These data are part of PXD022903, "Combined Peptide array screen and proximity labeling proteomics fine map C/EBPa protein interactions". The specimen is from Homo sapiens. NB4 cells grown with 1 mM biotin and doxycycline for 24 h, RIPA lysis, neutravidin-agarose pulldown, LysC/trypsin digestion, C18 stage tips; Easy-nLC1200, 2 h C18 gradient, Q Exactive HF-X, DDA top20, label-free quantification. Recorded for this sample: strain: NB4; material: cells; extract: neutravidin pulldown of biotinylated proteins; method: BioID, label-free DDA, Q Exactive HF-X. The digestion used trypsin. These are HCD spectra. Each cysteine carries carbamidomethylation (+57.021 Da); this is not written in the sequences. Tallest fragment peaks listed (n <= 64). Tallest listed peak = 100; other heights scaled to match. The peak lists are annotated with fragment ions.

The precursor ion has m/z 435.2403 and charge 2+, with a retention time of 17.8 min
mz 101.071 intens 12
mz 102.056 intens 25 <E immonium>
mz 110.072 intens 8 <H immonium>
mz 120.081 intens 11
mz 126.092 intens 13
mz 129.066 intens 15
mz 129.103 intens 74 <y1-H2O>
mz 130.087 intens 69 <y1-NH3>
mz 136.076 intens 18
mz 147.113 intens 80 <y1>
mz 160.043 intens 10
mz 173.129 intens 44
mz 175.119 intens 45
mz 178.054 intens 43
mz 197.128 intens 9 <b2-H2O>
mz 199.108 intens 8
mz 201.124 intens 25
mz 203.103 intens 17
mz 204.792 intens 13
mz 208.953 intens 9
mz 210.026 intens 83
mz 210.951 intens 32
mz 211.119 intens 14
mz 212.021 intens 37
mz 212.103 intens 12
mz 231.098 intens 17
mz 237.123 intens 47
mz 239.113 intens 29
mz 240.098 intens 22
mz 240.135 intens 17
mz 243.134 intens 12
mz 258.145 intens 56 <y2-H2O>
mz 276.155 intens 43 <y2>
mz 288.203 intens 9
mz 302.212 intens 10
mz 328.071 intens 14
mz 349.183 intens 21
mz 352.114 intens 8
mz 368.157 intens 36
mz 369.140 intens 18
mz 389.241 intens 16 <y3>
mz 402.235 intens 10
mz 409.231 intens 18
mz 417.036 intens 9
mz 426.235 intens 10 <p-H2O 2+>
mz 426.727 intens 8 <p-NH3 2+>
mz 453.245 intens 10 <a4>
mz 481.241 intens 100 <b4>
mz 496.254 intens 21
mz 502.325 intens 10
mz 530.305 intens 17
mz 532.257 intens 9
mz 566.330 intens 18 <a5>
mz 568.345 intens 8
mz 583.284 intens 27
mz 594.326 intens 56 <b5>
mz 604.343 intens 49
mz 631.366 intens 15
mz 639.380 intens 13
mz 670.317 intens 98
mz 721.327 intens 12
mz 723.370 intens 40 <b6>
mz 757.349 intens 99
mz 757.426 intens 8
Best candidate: TIHELEK 0.40; alternatively QQE[Dehydrated]LIEK 0.10
Another sequence also explains some of the peaks.